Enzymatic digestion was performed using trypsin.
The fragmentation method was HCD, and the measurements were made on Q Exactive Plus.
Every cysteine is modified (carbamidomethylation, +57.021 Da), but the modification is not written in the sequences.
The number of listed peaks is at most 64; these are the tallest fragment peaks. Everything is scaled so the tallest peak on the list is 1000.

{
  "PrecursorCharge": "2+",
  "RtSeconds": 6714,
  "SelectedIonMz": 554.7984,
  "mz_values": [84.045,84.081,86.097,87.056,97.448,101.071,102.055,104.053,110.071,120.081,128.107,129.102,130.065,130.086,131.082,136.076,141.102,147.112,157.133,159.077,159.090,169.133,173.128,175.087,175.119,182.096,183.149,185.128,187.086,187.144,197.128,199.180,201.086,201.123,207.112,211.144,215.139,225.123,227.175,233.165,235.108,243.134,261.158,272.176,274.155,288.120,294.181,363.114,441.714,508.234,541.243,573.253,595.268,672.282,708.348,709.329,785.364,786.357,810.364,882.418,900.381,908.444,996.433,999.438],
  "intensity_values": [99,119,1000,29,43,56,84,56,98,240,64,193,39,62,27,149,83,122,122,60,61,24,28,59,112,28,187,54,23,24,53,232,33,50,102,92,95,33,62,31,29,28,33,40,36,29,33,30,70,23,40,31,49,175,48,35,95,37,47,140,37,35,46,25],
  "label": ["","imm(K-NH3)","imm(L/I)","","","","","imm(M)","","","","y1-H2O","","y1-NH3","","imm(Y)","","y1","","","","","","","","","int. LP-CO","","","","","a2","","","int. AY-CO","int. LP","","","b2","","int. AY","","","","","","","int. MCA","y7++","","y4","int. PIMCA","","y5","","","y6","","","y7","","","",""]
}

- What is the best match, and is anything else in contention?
  LLPIMCAYK, near certain, 99%

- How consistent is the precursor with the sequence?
  Since the calculated m/z is 554.7983, the error works out to +0.2 ppm.